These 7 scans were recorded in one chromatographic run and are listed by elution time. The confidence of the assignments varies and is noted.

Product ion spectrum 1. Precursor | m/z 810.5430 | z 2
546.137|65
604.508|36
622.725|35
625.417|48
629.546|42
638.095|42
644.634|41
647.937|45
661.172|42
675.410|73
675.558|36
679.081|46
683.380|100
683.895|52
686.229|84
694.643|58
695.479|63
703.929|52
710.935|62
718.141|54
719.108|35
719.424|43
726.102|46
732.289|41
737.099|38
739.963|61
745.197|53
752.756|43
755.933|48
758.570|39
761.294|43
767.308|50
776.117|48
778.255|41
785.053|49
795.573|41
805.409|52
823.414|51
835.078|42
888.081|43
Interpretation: unidentified

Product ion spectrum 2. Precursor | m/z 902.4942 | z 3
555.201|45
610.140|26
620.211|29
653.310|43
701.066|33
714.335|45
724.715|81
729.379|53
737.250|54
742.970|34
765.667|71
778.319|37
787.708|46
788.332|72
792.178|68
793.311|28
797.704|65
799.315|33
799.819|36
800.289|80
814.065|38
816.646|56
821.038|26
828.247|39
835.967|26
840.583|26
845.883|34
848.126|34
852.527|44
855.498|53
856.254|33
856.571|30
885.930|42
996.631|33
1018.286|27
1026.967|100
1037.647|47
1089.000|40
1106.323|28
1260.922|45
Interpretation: no reliable match

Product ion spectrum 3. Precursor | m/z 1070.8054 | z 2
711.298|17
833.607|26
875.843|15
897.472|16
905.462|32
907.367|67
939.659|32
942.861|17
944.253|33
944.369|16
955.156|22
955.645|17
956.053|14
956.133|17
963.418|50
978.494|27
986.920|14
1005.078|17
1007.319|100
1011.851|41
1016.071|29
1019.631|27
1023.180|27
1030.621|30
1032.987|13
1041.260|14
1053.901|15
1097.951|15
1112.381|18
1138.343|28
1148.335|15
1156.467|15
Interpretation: unassigned

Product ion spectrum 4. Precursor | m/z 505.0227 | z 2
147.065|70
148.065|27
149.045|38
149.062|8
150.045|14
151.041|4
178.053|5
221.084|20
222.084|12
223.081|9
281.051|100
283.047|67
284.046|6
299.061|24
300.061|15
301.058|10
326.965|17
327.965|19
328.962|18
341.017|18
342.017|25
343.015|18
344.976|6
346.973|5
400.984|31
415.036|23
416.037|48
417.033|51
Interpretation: unidentified

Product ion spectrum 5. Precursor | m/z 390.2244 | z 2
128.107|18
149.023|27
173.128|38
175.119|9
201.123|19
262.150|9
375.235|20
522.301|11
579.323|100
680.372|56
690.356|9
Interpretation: VTGFISR (confidence 99%)
Share of listed intensity explained: 83%
Explained peaks:
mz,ion
173.128,a2+
175.119,y1+
201.123,b2+
262.150,y2+
375.235,y3+
522.301,y4+
579.323,y5+
680.372,y6+

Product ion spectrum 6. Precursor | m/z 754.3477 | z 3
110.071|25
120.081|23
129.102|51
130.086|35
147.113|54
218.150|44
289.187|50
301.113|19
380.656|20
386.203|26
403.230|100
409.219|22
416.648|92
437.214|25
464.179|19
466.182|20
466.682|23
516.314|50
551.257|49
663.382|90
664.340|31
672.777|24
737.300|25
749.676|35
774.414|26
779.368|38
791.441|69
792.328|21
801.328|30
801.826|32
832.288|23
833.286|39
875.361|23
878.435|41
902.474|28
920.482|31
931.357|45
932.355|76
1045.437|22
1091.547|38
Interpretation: none found

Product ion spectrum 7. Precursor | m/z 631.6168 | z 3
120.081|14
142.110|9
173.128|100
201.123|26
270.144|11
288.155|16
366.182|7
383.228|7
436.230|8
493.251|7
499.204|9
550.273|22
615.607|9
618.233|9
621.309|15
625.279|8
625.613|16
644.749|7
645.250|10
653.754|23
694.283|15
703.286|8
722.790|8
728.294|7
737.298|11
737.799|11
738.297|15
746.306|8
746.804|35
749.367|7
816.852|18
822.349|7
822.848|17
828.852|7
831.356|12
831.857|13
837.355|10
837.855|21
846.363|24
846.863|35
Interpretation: no peptide assigned

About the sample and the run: Sample details: material: biological traces on historical clothing; extract: SDS-PAGE single band, trypsin digest. The peptides result from digestion with trypsin. Data acquired on Orbitrap Astral.